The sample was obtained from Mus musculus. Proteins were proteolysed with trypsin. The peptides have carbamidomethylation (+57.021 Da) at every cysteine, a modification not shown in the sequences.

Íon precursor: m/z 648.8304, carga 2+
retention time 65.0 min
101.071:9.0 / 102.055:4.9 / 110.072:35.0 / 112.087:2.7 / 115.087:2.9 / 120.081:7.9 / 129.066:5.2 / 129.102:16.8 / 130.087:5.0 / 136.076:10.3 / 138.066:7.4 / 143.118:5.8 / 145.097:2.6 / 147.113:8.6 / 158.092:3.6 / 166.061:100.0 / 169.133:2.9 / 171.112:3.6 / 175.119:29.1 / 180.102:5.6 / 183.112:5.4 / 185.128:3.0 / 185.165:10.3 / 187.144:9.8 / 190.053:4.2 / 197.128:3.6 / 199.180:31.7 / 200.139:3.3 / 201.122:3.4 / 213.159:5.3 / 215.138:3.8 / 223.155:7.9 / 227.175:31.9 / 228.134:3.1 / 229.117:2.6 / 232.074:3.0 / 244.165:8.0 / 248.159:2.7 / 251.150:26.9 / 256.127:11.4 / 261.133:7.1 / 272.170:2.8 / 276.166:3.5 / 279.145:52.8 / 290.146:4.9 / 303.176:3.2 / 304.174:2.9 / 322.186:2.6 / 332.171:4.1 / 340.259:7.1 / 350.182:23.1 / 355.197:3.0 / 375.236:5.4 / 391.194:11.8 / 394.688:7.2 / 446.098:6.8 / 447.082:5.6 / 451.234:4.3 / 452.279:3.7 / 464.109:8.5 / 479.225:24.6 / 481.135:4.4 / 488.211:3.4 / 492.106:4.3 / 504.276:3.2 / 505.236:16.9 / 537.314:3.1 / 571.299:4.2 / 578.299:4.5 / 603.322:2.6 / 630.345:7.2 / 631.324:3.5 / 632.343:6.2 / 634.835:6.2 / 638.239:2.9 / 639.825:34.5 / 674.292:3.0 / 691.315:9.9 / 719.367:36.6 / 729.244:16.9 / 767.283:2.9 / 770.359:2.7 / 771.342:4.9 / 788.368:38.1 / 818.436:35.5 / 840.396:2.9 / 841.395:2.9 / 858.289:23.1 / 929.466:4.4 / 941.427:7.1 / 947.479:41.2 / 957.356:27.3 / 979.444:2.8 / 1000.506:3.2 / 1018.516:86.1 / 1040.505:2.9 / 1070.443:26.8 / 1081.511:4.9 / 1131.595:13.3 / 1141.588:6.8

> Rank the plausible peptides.
(fo)-HIAEVSQEVTR (0.90)

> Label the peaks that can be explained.
101.071	immonium Q
102.055	immonium E
110.072	immonium H
112.087	immonium R-NH3
138.066	a1
158.092	y1-NH3
166.061	b1
175.119	y1
183.112	internal VT-H2O
185.128	internal IA
201.122	internal VT
229.117	internal EV
251.150	a2
261.133	b2-H2O
276.166	y2
279.145	b2
322.186	a3
332.171	b3-H2O
350.182	b3
375.236	y3
479.225	b4
504.276	y4
639.825	prec-H2O++
719.367	y6
818.436	y7
929.466	y8-H2O
947.479	y8
1000.506	y9-H2O
1018.516	y9
1131.595	y10

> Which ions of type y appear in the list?
y1, y2, y3, y4, y6, y7, y8, y9 and y10.

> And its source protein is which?
Syntaxin-binding protein 1 (Stxbp1, O08599), residues 295 to 305.